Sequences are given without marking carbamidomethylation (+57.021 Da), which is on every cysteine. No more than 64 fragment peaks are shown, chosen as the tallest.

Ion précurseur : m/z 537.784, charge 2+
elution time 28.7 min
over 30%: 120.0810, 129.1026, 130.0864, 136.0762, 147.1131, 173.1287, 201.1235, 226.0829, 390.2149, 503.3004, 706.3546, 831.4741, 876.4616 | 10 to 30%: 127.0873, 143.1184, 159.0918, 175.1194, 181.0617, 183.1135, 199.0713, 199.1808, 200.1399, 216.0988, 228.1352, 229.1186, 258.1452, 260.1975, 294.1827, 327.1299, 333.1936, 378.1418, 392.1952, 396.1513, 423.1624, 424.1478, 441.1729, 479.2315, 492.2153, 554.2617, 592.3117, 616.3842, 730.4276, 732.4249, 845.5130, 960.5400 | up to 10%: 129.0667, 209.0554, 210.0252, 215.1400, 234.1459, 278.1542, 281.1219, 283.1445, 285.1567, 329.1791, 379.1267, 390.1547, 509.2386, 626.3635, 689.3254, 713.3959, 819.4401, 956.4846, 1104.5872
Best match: ENTNLLGWK
Posterior probability: 99%
PTMs: none
Chemical formula: C48H75N13O15
Calculated mass: 1073.5506 Da
Explained intensity: 43%
Cleavages seen: 7 of 8
Fragment assignments:
mz,ion
147.1131,y1
390.2149,y3
129.1026,y1-H2O
503.3004,y4
130.0864,y1-NH3
831.4741,y7
226.0829,b2-H2O
730.4276,y6
616.3842,y5
333.1936,y2
159.0918,imm(W)
441.1729,b4-H2O
554.2617,b5-H2O
216.0988,a2
327.1299,b3-H2O
713.3959,y6-NH3

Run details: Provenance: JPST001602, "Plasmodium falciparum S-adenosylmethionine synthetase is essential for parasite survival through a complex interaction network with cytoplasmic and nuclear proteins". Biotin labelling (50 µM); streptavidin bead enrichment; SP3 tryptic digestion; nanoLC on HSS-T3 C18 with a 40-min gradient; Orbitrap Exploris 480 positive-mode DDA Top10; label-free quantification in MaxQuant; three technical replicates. Sample conditions: organism: Plasmodium falciparum; strain: NF54; extract: streptavidin pull-down of biotinylated proteins; method: nanoLC-MS/MS Orbitrap Exploris 480 DDA positive mode. Proteolysis was carried out with trypsin. Fragmentation: HCD.